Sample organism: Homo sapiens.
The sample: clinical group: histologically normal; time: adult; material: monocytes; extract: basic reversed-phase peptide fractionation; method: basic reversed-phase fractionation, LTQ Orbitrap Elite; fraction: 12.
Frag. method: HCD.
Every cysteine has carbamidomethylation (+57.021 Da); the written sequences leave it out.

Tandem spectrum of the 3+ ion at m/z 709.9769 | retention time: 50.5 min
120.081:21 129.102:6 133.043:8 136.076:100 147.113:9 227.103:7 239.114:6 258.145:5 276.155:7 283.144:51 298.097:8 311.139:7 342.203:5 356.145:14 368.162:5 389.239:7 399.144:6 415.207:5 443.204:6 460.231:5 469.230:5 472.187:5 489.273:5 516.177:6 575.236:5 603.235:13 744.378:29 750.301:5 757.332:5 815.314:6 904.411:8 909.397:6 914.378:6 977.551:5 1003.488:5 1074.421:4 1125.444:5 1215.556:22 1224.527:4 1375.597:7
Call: YFGFTHCPDVCPEELEK
Estimated probability: 99%
Also possible: none
Mods: only the fixed ones
Molecular formula: C95H134N22O30S2
Error: +0.5 ppm
Matched intensity: 84%
Source protein: Protein SCO1 homolog, mitochondrial (SCO1, O75880)
Protein positions: 163-179
Peak annotations:
120.08 immonium F
129.10 y1-H2O
133.04 immonium C(cam)
136.08 immonium Y
147.11 y1
227.10 int PE
239.11 int TH
258.15 y2-H2O
276.16 y2
283.14 a2
298.10 int HC
311.14 b2
356.15 int PEE
368.16 b3
389.24 y3
399.14 int THC
443.20 int GFTH
469.23 int PEEL
472.19 int CPDV
516.18 int CPEE
744.38 y6
904.41 y7
909.40 y15++
1003.49 y8
1125.44 b9
1215.56 y10
1224.53 b10
1375.60 y11